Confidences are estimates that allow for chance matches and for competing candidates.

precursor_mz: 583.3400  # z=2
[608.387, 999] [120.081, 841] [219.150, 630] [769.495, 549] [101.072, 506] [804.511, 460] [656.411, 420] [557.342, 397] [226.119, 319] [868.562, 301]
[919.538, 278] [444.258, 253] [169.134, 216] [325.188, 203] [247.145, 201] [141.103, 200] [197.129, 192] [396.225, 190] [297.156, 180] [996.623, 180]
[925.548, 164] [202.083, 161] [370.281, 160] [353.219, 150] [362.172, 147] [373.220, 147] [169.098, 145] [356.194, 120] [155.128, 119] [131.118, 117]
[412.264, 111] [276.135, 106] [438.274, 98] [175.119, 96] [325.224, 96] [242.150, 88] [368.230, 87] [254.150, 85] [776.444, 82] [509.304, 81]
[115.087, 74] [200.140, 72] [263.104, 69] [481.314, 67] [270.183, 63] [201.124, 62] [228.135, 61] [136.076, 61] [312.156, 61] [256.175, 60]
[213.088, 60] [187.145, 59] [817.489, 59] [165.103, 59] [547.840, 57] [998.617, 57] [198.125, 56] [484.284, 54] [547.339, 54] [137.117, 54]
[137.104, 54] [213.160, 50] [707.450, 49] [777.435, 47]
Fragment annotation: 120.081 is imm. F, 137.117 is y1-H2O, 155.128 is y1, 219.150 is a2, 247.145 is b2, 254.150 is internal PVG, 256.175 is y2, 312.156 is internal DPV, 353.219 is internal VPVG, 362.172 is b3, 412.264 is y4, 608.387 is y6, 707.450 is y7, 804.511 is y8, 919.538 is y9
Candidates:
- VFDPVPVGVTK(+8.01) (very strong, 99%)
Formula: C49[13C]6H88N10[15N]2O15
Monoisotopic mass: 1164.6634 Da
Mass error: +1.7 ppm
Bond coverage: 7 of 10
From protein: ATP-dependent RNA helicase A (DHX9, Q08211)
Organism: Homo sapiens
Observed mass: 1164.665 Da
Residues the ladder does not order: V1-F2, P6-V7, G8-V9

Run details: Sample organism: Homo sapiens. Sample details: strain: MKN-74; material: cells; health: stomach cancer; fraction: fraction 7. Enzyme used for proteolysis: trypsin. MS2 spectra: HCD, acquired on Q Exactive.